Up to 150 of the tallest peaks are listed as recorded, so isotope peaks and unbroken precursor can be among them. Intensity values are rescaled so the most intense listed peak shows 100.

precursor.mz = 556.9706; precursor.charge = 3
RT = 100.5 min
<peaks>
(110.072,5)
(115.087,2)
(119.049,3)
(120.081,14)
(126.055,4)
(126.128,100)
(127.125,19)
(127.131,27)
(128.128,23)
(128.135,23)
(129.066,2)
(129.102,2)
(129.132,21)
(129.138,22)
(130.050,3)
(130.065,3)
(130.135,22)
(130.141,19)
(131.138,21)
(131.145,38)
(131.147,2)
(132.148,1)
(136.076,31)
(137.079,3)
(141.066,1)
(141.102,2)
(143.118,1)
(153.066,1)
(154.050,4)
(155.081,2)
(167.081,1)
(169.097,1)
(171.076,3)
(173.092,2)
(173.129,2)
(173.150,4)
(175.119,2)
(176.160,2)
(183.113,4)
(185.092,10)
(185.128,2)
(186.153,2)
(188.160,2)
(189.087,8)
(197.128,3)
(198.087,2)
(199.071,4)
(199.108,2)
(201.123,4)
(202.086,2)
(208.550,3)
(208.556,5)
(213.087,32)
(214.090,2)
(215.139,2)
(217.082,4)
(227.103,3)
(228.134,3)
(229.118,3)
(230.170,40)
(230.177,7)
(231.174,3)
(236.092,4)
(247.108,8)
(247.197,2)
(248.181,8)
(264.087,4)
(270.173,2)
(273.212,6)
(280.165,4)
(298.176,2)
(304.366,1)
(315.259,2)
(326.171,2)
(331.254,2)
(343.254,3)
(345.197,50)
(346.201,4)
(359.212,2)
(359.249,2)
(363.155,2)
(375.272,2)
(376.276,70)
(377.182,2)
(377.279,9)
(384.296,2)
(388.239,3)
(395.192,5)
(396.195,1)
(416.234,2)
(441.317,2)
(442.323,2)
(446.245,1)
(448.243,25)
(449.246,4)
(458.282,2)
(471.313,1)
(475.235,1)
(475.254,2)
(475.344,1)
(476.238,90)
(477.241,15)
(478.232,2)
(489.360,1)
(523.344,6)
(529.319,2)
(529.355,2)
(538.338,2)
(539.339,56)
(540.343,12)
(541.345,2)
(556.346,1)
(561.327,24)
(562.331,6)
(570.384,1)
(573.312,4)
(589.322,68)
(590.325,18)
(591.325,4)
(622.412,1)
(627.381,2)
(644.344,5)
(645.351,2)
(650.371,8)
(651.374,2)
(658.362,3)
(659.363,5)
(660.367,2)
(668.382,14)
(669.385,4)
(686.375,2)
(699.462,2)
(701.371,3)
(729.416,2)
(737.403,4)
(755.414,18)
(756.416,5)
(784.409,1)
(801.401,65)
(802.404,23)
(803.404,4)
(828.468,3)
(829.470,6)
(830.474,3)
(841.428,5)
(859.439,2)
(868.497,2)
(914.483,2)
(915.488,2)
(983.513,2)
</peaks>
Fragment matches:
126.128: reporter ion
127.125: reporter ion
127.131: reporter ion
128.128: reporter ion
128.135: reporter ion
129.132: reporter ion
129.138: reporter ion
130.135: reporter ion
130.141: reporter ion
131.138: reporter ion
131.145: reporter ion
131.147: reporter ion
132.148: reporter ion M+1
136.076: imm. Y
137.079: imm. Y M+1
173.129: int(LS-28)
183.113: int(LS-18)
185.092: int(PD-28)
189.087: int(SE-28)
199.071: int(SE-18)
201.123: int(LS)
213.087: int(PD)
214.090: int(PD) M+1
217.082: int(SE)
229.118: int(DL)
230.170: intact tag
231.174: intact tag M+1
270.173: y2^2
326.171: int(IPD)
345.197: b1
346.201: b1 M+1
359.249: y1-17
376.276: y1
377.279: y1 M+1
448.243: a2
449.246: a2 M+1
476.238: b2
477.241: b2 M+1
539.339: y2
540.343: y2 M+1
541.345: y2 M+2
561.327: a3
562.331: a3 M+1
589.322: b3
590.325: b3 M+1
591.325: b3 M+2
650.371: y3-18
651.374: y3-18 M+1
668.382: y3
669.385: y3 M+1
686.375: b4
737.403: y4-18
755.414: y4
756.416: y4 M+1
801.401: b5
802.404: b5 M+1
803.404: b5 M+2
868.497: y5
914.483: b6
915.488: b6 M+1
Best candidate: [+229.1629]-DMIPDLSEYK[+229.1629]
Estimated probability: 0.99
Modifications: a TMT 6/10/11-plex tag on the N-terminus and a TMT 6/10/11-plex tag on K10
Monoisotopic mass: 1667.8846 Da
Precursor mass error: +3.2 ppm
Intensity explained: 81%
Source protein: Dynamin-like GTPase OPA1, mitochondrial (OPA1, O60313)
Measured neutral mass: 1667.890 Da

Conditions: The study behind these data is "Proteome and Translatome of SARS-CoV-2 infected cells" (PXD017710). Source organism: Homo sapiens. The sample: run type: fraction series; material: cells; fraction: 4. The digestion used trypsin. Measured on Q Exactive HF (HCD).